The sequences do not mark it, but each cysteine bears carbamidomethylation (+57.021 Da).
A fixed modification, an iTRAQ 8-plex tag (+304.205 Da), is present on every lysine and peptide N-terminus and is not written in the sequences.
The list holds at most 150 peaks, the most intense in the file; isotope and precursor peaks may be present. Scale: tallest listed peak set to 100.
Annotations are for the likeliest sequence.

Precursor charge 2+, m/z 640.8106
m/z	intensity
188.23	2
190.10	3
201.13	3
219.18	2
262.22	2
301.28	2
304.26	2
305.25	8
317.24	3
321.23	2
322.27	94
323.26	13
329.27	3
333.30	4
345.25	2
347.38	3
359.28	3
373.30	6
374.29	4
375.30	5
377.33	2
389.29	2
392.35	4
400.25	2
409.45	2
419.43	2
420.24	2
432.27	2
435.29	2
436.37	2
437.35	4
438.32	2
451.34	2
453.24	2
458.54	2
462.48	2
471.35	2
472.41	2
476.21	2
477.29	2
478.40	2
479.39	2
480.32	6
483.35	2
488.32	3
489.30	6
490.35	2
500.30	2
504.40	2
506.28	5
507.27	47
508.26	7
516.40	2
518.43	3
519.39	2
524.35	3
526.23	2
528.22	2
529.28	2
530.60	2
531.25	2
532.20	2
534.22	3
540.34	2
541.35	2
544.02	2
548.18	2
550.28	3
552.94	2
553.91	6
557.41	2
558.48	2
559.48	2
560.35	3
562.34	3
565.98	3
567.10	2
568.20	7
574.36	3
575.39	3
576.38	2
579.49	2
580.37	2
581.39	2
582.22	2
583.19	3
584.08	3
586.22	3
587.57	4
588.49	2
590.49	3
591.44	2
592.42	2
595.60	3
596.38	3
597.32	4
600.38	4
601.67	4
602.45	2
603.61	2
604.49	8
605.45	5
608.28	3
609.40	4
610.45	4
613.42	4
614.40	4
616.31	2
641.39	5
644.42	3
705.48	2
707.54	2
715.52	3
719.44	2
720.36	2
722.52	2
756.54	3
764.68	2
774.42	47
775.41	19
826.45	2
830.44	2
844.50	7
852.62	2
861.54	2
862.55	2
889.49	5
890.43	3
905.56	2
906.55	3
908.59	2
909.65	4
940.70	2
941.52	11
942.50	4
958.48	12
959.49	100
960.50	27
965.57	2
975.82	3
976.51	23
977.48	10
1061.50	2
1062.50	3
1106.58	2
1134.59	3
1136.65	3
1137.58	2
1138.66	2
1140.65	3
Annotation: {"959.49": "b6", "322.27": "y2", "774.42": "y6", "507.27": "b2", "960.50": "b6 M+1", "775.41": "y6 M+1", "941.52": "b6-H2O", "305.25": "y2-NH3", "844.50": "b5", "508.26": "b2 M+1", "489.30": "b2-H2O", "889.49": "y7", "437.35": "y3", "392.35": "b1", "942.50": "b6-H2O M+1", "890.43": "y7 M+1", "715.52": "b4", "644.42": "b3", "420.24": "y3-NH3", "304.26": "y2-H2O", "490.35": "b2-H2O M+1", "438.32": "y3 M+1"}
Top hit: SDHAEDFR 99%
Elemental formula: C47[13C]7H81N16[15N]O19
Theoretical neutral mass: 1279.6100 Da
Precursor error: -2.6 ppm
Cleavages seen: 6 of 7
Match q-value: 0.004
Specificity: one end was not made by the enzyme

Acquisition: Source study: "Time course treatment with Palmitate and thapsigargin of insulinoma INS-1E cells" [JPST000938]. Organism(s): Rattus rattus. Experimental condition: material: INS-1E insulinoma cells; strain: INS-1E. The digest was prepared with trypsin. Spectra from LTQ Orbitrap Velos, fragmentation method CID. Expect fragment mass errors of up to 0.5 m/z.